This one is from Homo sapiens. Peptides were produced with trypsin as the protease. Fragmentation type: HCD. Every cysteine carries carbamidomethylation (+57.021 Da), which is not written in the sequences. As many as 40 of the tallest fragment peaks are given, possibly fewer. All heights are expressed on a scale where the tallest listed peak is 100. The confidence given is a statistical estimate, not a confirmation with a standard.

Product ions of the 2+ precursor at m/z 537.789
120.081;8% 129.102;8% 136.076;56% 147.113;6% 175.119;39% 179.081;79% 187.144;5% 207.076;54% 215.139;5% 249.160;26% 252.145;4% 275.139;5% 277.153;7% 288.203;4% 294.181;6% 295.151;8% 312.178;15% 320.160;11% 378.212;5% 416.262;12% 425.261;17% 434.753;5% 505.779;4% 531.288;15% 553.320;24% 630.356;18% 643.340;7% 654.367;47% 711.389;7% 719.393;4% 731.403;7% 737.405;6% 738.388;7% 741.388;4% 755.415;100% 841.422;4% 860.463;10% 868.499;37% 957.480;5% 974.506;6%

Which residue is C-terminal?
Arginine, symbol R.

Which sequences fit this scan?
#1 [Carbamyl]-YLTTQLHR [0.99]

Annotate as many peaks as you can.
[(136.076, "imm(Y)"), (175.119, "y1"), (179.081, "a1"), (187.144, "internal-LT-CO"), (207.076, "b1"), (215.139, "internal-LT"), (295.151, "y2-NH3"), (312.178, "y2"), (320.160, "b2"), (378.212, "y6^2"), (425.261, "y3"), (434.753, "y7^2"), (553.320, "y4"), (654.367, "y5"), (737.405, "y6-H2O"), (738.388, "y6-NH3"), (755.415, "y6"), (868.499, "y7")]